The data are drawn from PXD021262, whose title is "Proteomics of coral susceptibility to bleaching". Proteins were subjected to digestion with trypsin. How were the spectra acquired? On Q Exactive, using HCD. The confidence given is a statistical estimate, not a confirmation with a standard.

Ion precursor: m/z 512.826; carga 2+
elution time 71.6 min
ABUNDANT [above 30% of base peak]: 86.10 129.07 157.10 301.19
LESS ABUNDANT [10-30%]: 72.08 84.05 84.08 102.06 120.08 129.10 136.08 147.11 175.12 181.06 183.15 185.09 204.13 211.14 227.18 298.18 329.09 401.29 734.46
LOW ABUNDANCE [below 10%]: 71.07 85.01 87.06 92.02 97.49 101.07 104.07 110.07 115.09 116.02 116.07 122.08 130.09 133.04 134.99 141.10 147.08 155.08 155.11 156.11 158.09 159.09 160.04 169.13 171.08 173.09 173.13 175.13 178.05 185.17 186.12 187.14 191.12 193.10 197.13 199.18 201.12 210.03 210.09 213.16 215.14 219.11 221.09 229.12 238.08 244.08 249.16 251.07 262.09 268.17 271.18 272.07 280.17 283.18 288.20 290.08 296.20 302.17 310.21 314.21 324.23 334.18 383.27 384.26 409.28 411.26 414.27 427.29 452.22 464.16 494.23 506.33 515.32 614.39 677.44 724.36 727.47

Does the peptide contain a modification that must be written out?
No modification to report.

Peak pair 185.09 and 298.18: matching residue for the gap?
Observed 113.09, residue mass 113.08, matched to leucine or isoleucine (L/I).

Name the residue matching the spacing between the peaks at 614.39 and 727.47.
The residue mass of leucine or isoleucine (L/I) is 113.08, which matches the gap of 113.08.

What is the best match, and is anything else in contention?
SPLLVTIPGK
Posterior probability: 99%
Other possibilities: none

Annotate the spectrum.
| m/z | ion |
|---|---|
| 72.08 | imm. V |
| 84.08 | imm. K-NH3 |
| 86.10 | imm. L/I |
| 129.10 | y1-H2O |
| 130.09 | y1-NH3 |
| 147.11 | y1 |
| 155.08 | PG internal |
| 157.10 | a2 |
| 173.13 | VT-CO internal |
| 183.15 | PL-CO internal |
| 185.09 | b2 |
| 185.17 | LV-CO internal |
| 186.12 | y2-H2O |
| 187.14 | TI-CO internal |
| 197.13 | TI-H2O internal |
| 199.18 | LL-CO internal |
| 201.12 | VT internal |
| 204.13 | y2 |
| 211.14 | PL internal |
| 213.16 | LV internal |
| 215.14 | TI internal |
| 227.18 | LL internal |
| 249.16 | y5-H2O 2+ |
| 268.17 | IPG internal |
| 280.17 | b3-H2O |
| 283.18 | y3-H2O |
| 296.20 | LVT-H2O internal |
| 298.18 | b3 |
| 301.19 | y3 |
| 314.21 | LVT internal |
| 324.23 | PLL internal |
| 383.27 | a4 |
| 411.26 | b4 |
| 414.27 | y4 |
| 427.29 | LLVT internal |
| 515.32 | y5 |
| 614.39 | y6 |
| 727.47 | y7 |

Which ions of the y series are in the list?
y1, y2, y3, y4, y5, y6 and y7.